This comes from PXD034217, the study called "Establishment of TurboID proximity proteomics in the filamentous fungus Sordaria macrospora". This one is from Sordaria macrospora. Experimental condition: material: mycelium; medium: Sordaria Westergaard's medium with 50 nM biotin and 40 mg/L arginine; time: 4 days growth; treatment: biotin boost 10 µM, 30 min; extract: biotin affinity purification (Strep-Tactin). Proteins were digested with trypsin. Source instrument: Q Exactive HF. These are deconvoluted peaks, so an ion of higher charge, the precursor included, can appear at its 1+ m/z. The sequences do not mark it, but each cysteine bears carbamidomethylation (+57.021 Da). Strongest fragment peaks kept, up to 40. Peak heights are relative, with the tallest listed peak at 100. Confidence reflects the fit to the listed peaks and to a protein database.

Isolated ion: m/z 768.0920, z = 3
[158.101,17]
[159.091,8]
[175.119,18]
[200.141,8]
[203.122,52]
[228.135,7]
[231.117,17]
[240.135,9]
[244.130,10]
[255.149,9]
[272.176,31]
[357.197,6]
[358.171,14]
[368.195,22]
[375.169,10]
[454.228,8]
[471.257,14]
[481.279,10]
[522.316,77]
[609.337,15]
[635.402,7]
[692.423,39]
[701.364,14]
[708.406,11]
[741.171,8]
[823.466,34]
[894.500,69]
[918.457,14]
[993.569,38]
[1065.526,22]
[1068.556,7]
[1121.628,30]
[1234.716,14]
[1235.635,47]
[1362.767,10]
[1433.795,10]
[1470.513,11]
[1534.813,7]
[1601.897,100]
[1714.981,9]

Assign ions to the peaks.
175.119 y1
522.316 y4
635.402 y5
692.423 y6
823.466 y7
894.500 y8
993.569 y9
1121.628 y10
1234.716 y11
1362.767 y12
1601.897 y15
1714.981 y16
231.117 b2
375.169 b4
701.364 b7
1068.556 b11
203.122 a2
200.141 int NL-CO
228.135 int NL
240.135 int PAA
244.130 int VSG
358.171 int SGVN
368.195 int PAAQ
481.279 int PAAQL
609.337 int PAAQLQ

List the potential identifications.
* MVSGVNLPAAQLQVAMGIPLHR (confidence 0.99)

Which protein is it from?
Biotin carboxylase (SMACR_09567, A0A8S8ZG96), residues 385 to 406.

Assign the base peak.
The peak at m/z 1601.897 is the ion y15, which here means the last 15 residues (PAAQLQVAMGIPLHR), charge 1+.

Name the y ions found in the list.
y1, y4, y5, y6, y7, y8, y9, y10, y11, y12, y15 and y16.

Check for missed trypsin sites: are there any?
Missed sites: 0.